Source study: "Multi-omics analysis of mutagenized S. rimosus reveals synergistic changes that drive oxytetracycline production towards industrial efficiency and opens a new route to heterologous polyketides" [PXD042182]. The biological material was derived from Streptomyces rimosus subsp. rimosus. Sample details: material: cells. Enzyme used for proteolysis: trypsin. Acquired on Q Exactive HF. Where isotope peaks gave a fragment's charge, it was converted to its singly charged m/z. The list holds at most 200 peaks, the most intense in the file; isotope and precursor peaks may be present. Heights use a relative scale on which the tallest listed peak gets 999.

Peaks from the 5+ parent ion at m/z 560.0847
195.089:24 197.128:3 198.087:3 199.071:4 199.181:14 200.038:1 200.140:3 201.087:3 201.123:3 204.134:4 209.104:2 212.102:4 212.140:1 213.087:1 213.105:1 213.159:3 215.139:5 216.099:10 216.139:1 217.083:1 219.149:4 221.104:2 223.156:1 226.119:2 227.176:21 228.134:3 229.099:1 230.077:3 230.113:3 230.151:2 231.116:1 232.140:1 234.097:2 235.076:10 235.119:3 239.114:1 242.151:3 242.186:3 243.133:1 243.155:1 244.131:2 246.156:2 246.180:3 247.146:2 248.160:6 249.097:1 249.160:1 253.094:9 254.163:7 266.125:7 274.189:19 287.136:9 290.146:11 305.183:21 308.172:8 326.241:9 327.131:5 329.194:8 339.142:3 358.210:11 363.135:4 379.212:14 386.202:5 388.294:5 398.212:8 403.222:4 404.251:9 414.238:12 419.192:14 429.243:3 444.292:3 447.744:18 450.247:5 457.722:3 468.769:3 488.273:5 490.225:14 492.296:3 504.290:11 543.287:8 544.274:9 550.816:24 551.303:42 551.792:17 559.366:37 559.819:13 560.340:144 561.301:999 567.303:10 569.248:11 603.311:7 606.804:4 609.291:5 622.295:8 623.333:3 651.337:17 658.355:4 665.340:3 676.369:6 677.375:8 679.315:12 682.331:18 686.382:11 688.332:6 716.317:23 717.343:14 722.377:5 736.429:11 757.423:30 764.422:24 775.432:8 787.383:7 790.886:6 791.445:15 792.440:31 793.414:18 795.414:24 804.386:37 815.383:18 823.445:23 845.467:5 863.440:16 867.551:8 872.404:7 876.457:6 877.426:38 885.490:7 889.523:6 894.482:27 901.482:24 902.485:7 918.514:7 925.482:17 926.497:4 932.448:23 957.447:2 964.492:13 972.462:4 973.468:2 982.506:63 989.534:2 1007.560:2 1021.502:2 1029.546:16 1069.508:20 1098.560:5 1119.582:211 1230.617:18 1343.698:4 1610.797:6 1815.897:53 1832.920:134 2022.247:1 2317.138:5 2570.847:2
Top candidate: TALGHALANDPRPHYIHQSNLAEDR [high]
PTMs: none
Molecular formula: C120H186N40O38
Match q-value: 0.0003
Measured neutral mass: 2795.387 Da
Stretches of unproven order: T1-H5, L7-D10, P11-I16, D24-R25
Assignments: 242.151 -> internal ALG | 243.155 -> internal ALG 13C | 266.125 -> internal GHA | 290.146 -> y2 | 308.172 -> internal LGH | 327.131 -> internal NDP | 379.212 -> internal IHQ | 386.202 -> internal SNLA | 419.192 -> y3 | 457.722 -> y8-H2O++ | 488.273 -> internal PRPH | 490.225 -> y4 | 551.303 -> b6 | 603.311 -> y5 | 651.337 -> internal PRPHY | 717.343 -> y6 | 764.422 -> internal PRPHYI | 793.414 -> b22+++ | 804.386 -> y7 | 932.448 -> y8 | 964.492 -> b10 | 1069.508 -> y9 | 1815.897 -> y15-NH3 | 1832.920 -> y15 | 2317.138 -> y20